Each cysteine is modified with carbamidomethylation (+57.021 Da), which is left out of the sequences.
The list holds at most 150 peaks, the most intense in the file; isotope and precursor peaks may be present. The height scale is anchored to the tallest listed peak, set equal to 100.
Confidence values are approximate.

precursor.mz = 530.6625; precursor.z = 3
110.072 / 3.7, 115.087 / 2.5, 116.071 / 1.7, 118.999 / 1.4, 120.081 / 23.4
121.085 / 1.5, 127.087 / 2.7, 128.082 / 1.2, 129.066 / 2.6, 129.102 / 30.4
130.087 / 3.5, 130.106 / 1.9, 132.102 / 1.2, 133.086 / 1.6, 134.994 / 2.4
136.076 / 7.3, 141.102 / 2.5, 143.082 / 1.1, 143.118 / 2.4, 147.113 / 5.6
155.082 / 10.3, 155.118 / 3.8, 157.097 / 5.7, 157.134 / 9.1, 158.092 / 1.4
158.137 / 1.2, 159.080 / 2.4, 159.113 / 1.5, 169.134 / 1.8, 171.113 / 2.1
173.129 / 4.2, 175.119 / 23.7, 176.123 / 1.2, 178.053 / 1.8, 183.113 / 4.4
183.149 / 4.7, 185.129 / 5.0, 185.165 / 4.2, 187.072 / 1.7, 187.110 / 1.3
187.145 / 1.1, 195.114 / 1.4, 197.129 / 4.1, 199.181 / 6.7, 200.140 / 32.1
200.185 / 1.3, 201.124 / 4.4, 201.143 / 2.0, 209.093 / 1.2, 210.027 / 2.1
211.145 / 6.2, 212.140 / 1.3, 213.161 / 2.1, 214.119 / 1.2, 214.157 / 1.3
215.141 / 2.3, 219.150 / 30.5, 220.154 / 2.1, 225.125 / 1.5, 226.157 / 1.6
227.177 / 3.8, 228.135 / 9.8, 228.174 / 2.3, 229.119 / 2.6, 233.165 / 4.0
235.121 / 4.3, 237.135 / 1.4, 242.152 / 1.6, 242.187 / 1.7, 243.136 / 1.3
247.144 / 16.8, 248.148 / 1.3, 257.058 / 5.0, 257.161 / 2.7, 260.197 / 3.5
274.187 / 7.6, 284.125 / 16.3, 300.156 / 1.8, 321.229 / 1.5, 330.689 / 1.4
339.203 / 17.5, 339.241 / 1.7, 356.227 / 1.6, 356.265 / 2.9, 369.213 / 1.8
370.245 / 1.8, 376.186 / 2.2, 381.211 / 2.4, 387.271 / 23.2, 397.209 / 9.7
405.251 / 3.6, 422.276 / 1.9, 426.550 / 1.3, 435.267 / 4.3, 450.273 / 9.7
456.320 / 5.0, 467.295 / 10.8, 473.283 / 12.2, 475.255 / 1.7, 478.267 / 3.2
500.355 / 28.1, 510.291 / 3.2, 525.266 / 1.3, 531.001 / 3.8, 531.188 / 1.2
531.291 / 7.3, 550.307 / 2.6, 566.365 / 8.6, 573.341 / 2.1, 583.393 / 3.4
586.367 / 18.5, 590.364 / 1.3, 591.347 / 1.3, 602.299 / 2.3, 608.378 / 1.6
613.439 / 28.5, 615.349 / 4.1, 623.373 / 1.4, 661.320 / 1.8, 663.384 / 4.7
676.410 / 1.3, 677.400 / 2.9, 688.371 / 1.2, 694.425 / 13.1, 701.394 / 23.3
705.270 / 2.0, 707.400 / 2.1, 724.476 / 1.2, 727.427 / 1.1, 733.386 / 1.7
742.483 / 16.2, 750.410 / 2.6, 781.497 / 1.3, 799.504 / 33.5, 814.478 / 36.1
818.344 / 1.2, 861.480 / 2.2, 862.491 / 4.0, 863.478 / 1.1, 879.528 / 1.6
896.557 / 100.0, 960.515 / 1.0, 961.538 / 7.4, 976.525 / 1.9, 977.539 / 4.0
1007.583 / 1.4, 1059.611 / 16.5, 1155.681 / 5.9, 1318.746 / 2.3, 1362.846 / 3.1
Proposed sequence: NIKPLQPGELILVR (99%)
Modifications: none; Chemical formula: C73H128N20O19; Error: -0.5 ppm; Bonds covered: 11 of 13; Order not shown by the fragments: N1-I2, P4-L5
Assignments: y1 175.119, y2 274.187, y3 387.271, y4 500.355, y5 613.439, y6 742.483, y7 799.504, y8 896.557, y12 1362.846, b2 228.135, b3 356.227, b5 566.365, b6 694.425, b9 977.539, y1-NH3 158.092, y2-NH3 257.161, y3-NH3 370.245, y6-H2O 724.476, y7-H2O 781.497, y8-NH3 879.528, y9-NH3 1007.583, b3-NH3 339.203, b4-H2O 435.267, b6-H2O 676.410, b6-NH3 677.400, b9-NH3 960.515, a2 200.140, int PG-CO 127.087, int PG 155.082, int PL-CO 183.149, int LV-CO 185.165, int GE 187.072, int LI-CO 199.181, int PL 211.145, int LV 213.161, int LQ-CO 214.157, int KP 226.157, int LI 227.177, int LQ 242.152, int IK 242.187, int PGE 284.125, int GEL 300.156, int IKP 339.241, int PGEL 397.209, int KPLQ 467.295, int PGELI 510.291, int PGELIL 623.373, y1 13C 176.123, int LI-CO 13C 200.185, a2 13C 201.143

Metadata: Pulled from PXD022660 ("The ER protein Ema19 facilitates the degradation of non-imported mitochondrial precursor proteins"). The study covers Chlamydomonas reinhardtii and Saccharomyces cerevisiae. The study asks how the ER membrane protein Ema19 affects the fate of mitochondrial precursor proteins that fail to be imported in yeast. The sample: material: cell lysate; medium: full medium with 2% glucose; extract: GFP-Trap co-immunoprecipitation, on-bead tryptic digest. The proteins had been digested by trypsin. Recorded on Q Exactive HF. Fragment peaks have been charge-reduced to 1+ wherever their charge could be determined.